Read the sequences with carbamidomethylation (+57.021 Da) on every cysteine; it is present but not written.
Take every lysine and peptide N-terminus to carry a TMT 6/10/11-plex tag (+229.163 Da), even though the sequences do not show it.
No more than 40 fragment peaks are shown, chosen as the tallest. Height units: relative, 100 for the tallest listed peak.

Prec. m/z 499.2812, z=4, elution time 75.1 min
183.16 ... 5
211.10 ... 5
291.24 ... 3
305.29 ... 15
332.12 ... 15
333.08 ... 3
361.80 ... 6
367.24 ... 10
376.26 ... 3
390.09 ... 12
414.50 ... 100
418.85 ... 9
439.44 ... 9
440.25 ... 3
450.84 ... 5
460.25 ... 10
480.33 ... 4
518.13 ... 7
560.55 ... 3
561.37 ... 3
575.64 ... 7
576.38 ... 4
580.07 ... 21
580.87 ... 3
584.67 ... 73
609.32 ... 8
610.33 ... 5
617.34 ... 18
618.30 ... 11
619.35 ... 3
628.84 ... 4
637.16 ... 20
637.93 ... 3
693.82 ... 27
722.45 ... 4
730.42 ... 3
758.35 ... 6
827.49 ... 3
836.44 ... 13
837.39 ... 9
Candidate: HLEINPD[Dehydrated]HPIVETLR (0.85)
Molecular formula: C87[13C]4H145N24[15N]O25
Mass error: +0.4 ppm
Share of listed intensity explained: 76%
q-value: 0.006
Protein match: Heat shock protein HSP 90-beta (HSP90AB1, P08238)
Location: 625-639
Organism: Homo sapiens
Measured neutral mass: 1993.096 Da
Peaks accounted for: 305.29: b3^2+, 361.80: b4^2+, 367.24: b1, 390.09: b8^3+, 414.50: y7^2+, 418.85: b5^2+, 460.25: b10^3+, 480.33: b2, 518.13: y4, 580.07: y10^2+, 584.67: b8^2+, 609.32: b3, 617.34: y5, 637.16: y11^2+, 693.82: y12^2+, 722.45: b4, 730.42: y6, 827.49: y7, 836.44: b5

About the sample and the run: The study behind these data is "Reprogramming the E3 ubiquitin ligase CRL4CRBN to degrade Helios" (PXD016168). Organism of origin: Homo sapiens. The enzyme used for digestion was trypsin. Instrument and fragmentation method: Orbitrap Fusion Lumos, CID. Fragment tolerance: 0.5 m/z.